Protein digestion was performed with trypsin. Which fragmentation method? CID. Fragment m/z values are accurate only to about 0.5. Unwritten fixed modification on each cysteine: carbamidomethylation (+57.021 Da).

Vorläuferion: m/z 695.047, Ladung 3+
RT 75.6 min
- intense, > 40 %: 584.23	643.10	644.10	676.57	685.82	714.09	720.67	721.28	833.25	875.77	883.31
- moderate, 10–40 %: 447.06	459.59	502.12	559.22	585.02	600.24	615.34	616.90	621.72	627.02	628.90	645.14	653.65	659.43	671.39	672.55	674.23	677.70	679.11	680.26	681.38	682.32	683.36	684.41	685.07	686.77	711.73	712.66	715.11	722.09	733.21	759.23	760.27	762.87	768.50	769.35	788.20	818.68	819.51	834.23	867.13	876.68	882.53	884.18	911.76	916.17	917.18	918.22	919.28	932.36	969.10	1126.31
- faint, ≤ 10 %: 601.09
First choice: KLFGIDIEPADGLAPVWNK, probability 99%
Mods: none
Molecular formula: C98H151N23O27
Monoisotopic mass: 2082.1150 Da
Share of listed intensity explained: 34%
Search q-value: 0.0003
Measured neutral mass: 2082.119 Da
Order not shown by the fragments: K1-I5, I7-E8, P9-D11, P15-V16, N18-K19
Labelled peaks: y5 = 643.10, b14(2+) = 721.28, y11(2+) = 584.23, y6 = 714.09, b13(2+) = 685.82, b16(2+) = 818.68, y6+i = 715.11, b11(2+) = 600.24, b8 = 916.17, b15(2+) or b7-H2O = 769.35, b17(2+) = 911.76, b5 = 559.22, y3 = 447.06, b12(2+) = 628.90, b6 = 674.23, y14(2+) = 762.87